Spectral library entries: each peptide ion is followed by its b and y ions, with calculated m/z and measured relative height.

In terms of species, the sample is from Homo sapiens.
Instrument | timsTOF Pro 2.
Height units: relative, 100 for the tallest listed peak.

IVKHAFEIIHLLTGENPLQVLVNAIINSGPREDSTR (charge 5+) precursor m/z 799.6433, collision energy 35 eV
707.932 : 100 [b(12)^2], 871.463 : 99 [y(16)^2],
985.027 : 81 [y(18)^2], 758.456 : 78 [b(13)^2],
607.268 : 70 [y(5)], 920.997 : 67 [y(17)^2],
1077.607 : 66 [b(19)^2], 908.509 : 64 [b(16)^2],
814.921 : 63 [y(15)^2], 851.488 : 63 [b(15)^2],
957.036 : 58 [b(17)^2], 1013.578 : 57 [b(18)^2],
276.167 : 54 [y(2)], 363.199 : 53 [y(3)],
616.305 : 51 [y(11)^2], 459.225 : 49 [y(8)^2],
478.314 : 47 [b(4)], 594.848 : 40 [b(10)^2],
213.160 : 37 [b(2)], 917.444 : 35 [y(8)],
708.365 : 33 [y(13)^2], 938.546 : 33 [b(8)],
672.847 : 30 [y(12)^2], 478.226 : 29 [y(4)],
549.351 : 29 [b(5)], 765.387 : 28 [y(14)^2],
1127.141 : 28 [b(20)^2], 1004.476 : 20 [y(9)],
469.777 : 14 [b(8)^2], 696.419 : 14 [b(6)],
1414.857 : 12 [b(12)]

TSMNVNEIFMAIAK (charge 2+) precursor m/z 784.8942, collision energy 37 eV
533.239 : 100 [b(5)], 680.380 : 89 [y(6)],
1036.550 : 81 [y(9)], 793.464 : 71 [y(7)],
434.170 : 68 [b(4)], 533.312 : 66 [y(5)],
218.150 : 42 [y(2)], 331.234 : 40 [y(3)],
1135.618 : 32 [y(10)], 647.282 : 31 [b(6)],
776.324 : 30 [b(7)], 402.271 : 24 [y(4)],
1249.661 : 23 [y(11)], 189.087 : 21 [b(2)],
1036.477 : 20 [b(9)], 320.127 : 18 [b(3)],
922.507 : 9 [y(8)], 1380.701 : 9 [y(12)],
1167.517 : 9 [b(10)]

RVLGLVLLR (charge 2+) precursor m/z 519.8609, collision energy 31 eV
751.519 : 100 [b(7)], 783.545 : 92 [y(7)],
638.435 : 88 [b(6)], 369.261 : 75 [b(3)],
539.366 : 63 [b(5)], 500.355 : 51 [y(4)],
613.440 : 51 [y(5)], 670.461 : 47 [y(6)],
882.614 : 41 [y(8)], 426.282 : 24 [b(4)],
864.603 : 20 [b(8)]

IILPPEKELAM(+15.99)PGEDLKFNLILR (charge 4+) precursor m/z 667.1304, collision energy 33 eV
628.414 : 100 [y(5)], 873.485 : 94 [y(15)^2],
775.482 : 74 [y(6)], 767.913 : 68 [b(14)^2],
903.577 : 59 [y(7)], 1115.101 : 59 [y(19)^2],
1414.805 : 46 [y(12)], 707.906 : 42 [y(12)^2],
437.312 : 32 [b(4)], 514.371 : 16 [y(4)],
1131.688 : 14 [y(9)], 1317.753 : 14 [y(11)]

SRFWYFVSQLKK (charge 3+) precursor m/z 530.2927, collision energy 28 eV
391.209 : 100 [b(3)], 275.208 : 73 [y(2)],
603.382 : 70 [y(5)], 702.451 : 68 [y(6)],
986.488 : 63 [b(7)], 577.288 : 60 [b(4)],
425.263 : 52 [y(7)^2], 740.352 : 52 [b(5)],
388.292 : 48 [y(3)], 887.420 : 40 [b(6)],
493.748 : 15 [b(7)^2], 506.795 : 12 [y(8)^2],
516.350 : 12 [y(4)], 849.519 : 12 [y(7)]

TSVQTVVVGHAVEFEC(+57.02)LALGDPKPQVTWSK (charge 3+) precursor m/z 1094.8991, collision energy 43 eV
535.803 : 100 [y(9)^2], 713.888 : 94 [y(13)^2],
517.262 : 93 [b(5)], 1334.184 : 70 [y(24)^2],
814.467 : 69 [b(8)], 616.330 : 66 [b(6)],
845.452 : 63 [y(7)], 423.229 : 59 [y(7)^2],
727.886 : 42 [b(14)^2], 1206.604 : 39 [y(21)^2],
621.828 : 38 [y(11)^2], 1235.115 : 38 [y(22)^2],
1178.653 : 37 [b(12)], 715.398 : 35 [b(7)],
1070.599 : 35 [y(9)], 1242.648 : 35 [y(11)],
1138.075 : 32 [y(20)^2], 1185.626 : 15 [y(10)],
288.155 : 14 [b(3)], 1284.649 : 14 [y(23)^2],
1381.713 : 14 [b(26)^2], 1525.276 : 14 [b(28)^2]

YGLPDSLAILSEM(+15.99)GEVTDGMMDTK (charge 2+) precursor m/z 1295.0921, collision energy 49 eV
746.372 : 100 [b(7)], 797.317 : 80 [y(7)],
817.409 : 76 [b(8)], 633.288 : 39 [b(6)],
1043.577 : 19 [b(10)], 682.290 : 17 [y(6)],
930.493 : 17 [b(9)]